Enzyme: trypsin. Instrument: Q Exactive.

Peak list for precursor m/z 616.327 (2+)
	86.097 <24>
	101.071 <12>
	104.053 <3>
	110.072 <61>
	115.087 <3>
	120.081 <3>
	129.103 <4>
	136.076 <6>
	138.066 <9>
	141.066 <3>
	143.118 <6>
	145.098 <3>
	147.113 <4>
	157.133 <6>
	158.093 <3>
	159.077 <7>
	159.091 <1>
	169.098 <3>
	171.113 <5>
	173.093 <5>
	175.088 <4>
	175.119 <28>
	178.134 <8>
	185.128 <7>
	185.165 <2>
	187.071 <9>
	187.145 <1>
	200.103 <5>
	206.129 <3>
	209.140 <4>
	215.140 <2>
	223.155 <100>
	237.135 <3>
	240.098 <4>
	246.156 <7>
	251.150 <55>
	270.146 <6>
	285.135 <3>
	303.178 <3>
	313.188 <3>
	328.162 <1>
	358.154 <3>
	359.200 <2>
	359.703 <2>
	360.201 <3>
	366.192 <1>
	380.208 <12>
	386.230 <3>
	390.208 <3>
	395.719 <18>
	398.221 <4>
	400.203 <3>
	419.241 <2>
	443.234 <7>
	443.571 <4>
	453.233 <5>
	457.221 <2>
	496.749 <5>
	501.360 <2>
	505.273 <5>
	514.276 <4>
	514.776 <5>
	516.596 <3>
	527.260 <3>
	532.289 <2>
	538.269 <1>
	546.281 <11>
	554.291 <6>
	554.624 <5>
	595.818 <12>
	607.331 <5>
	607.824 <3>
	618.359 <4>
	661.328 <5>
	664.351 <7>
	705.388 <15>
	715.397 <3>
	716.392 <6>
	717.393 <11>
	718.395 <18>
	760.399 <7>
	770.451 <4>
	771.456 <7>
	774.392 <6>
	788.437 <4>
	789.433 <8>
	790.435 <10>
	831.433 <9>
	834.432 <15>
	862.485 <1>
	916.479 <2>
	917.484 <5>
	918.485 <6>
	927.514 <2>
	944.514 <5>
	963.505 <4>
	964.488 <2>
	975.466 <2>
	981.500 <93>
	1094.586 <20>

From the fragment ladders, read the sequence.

The precursor has m/z 616.327 and charge 2+, which gives a neutral mass of 1230.639 Da.

y ions, from the C-terminus, starting at water plus a proton (19.018):
y1 175.119: +156.101 = R
y2 246.156: +71.037 = A
y(n) 505.273: +259.117 = a mass that would fit C(+57.02) + V, or K + M, or M + Q
y(n) 618.359: +113.086 = L/I
y(n) 705.388: +87.029 = S
y(n) 834.432: +129.044 = E
y(n) 981.500: +147.068 = F
y(n) 1094.586: +113.086 = L/I
From the last y ion to the intact peptide (MH+): 137.06 = H

From the N-terminus, the b series, with one proton (1.007) as its origin:
b2 251.150: +250.143 = a mass that would fit H + L/I
b3 398.221: +147.071 = F
b4 527.260: +129.039 = E

Together the steps give HLFESL[259.117 Da]AR, with each open stretch written as its mass. L is written for L/I.

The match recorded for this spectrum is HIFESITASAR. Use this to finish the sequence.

259.117: TAS, 259.117 by calculation
Total: 1230.636 Da calculated, 1230.639 Da from the precursor.

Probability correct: 99%
Peak assignments:
86.097 → immonium L/I
110.072 → immonium H
120.081 → immonium F
141.066 → AS-H2O internal
145.098 → TA-CO internal
158.093 → y1-NH3
159.077 → AS internal
173.093 → TA internal
175.119 → y1
187.145 → IT-CO internal
215.140 → IT internal
223.155 → a2
246.156 → y2
251.150 → b2
380.208 → b3-H2O
398.221 → b3
505.273 → y5
527.260 → b4
618.359 → y6
705.388 → y7
834.432 → y8
981.500 → y9
1094.586 → y10
Apparently also in the isolation window: TSVLAVENTAAR (2+, m/z 616.34): y6 661.328, y7 760.399, y8 831.433, y9 944.514